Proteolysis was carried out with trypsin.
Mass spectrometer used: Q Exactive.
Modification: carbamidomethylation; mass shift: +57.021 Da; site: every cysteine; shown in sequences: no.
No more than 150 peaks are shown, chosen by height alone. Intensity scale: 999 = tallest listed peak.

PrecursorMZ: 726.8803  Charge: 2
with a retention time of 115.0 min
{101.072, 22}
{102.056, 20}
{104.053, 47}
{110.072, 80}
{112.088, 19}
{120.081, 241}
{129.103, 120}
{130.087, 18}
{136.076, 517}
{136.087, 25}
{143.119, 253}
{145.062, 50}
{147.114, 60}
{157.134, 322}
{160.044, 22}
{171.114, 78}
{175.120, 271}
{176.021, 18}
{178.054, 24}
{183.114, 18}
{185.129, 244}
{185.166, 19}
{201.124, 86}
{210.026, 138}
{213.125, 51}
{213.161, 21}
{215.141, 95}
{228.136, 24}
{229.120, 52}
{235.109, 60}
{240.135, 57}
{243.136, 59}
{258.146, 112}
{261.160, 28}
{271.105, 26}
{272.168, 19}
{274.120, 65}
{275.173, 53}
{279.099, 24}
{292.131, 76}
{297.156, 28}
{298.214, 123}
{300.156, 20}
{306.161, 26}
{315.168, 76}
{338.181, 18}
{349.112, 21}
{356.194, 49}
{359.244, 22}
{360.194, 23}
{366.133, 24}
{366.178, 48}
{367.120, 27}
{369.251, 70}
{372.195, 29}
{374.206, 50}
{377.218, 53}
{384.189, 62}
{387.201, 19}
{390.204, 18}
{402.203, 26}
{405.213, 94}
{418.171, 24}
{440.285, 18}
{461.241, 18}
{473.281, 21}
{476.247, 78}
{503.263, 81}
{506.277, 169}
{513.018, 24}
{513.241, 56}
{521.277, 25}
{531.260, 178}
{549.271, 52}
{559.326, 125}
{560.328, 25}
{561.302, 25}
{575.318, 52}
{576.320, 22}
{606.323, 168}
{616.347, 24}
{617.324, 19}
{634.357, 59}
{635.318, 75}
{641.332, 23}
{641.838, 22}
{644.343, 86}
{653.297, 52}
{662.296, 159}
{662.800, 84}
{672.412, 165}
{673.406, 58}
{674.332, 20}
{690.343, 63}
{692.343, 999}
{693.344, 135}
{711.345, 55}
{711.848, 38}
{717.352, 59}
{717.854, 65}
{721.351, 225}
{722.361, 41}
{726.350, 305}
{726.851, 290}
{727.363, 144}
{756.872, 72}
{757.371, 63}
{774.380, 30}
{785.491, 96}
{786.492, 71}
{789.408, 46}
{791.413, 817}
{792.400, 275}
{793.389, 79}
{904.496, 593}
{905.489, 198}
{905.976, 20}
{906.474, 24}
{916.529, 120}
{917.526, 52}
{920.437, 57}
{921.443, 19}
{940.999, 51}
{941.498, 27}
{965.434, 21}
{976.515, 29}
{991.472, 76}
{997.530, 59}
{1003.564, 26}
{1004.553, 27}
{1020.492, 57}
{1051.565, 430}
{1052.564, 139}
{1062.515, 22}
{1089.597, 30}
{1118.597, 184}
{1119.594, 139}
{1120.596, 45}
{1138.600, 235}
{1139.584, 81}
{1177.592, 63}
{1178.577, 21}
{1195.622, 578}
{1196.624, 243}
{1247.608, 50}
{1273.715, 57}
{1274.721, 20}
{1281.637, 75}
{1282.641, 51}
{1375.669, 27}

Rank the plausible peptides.
SGIGSFLVGESLMR
Probability: 99%

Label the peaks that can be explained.
102.056 -> immonium E; 104.053 -> immonium M; 112.088 -> immonium R-NH3; 120.081 -> immonium F; 143.119 -> int. GI-CO; 145.062 -> b2; 171.114 -> int. GI; 175.120 -> y1; 183.114 -> int. SL-H2O; 185.166 -> int. LV-CO; 201.124 -> int. SL; 213.161 -> int. LV; 228.136 -> int. GIG; 235.109 -> int. SF; 240.135 -> b3-H2O; 258.146 -> b3; 261.160 -> int. FL; 274.120 -> int. GSF-H2O; 292.131 -> int. GSF; 297.156 -> b4-H2O; 306.161 -> y2; 315.168 -> b4; 374.206 -> a5; 384.189 -> b5-H2O; 387.201 -> y7-H2O++; 402.203 -> b5; 405.213 -> int. IGSF; 506.277 -> y4; 521.277 -> a6; 531.260 -> b6-H2O; 549.271 -> b6; 635.318 -> y5; 644.343 -> b7-H2O; 674.332 -> y6-H2O; 692.343 -> y6; 693.344 -> y6 M+1; 774.380 -> y7-NH3; 791.413 -> y7; 904.496 -> y8; 1051.565 -> y9; 1052.564 -> y9 M+1; 1138.600 -> y10; 1195.622 -> y11; 1196.624 -> y11 M+1

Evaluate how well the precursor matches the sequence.
With a calculated m/z of 726.8794, the error comes to +1.2 ppm.